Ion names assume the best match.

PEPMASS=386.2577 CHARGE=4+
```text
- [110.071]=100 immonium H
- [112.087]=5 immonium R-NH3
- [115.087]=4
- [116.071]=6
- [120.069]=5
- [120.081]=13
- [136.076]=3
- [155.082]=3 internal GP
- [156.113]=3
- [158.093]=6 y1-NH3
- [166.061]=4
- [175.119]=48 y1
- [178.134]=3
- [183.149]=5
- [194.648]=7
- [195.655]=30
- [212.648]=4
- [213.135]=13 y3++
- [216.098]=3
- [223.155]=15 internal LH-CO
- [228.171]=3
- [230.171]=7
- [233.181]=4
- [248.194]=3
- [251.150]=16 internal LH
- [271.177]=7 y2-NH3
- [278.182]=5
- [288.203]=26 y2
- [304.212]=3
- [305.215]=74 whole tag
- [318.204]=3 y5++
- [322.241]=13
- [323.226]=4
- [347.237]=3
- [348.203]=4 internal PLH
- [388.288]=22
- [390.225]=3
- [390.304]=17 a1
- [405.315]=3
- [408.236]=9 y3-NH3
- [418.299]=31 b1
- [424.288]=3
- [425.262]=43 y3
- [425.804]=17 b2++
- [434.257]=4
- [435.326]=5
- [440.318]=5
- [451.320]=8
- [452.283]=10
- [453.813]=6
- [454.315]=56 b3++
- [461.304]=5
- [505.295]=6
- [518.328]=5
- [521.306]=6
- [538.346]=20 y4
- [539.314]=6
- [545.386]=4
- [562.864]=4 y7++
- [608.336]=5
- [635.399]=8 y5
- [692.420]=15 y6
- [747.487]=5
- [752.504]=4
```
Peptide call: (tmtpro)-IK(tmtpro)GPLHIR
P(correct): 0.99
Theoretical neutral mass: 1541.0063 Da
Bond coverage: 7 of 7
Protein's organism: Homo sapiens
Observed mass: 1541.002 Da

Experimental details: The biological material was derived from Homo sapiens. Experimental condition: strain: LNCaP; material: nuclear lysate. The enzyme used for digestion was trypsin. The instrument in this experiment was Orbitrap Exploris 480; ions were fragmented by HCD.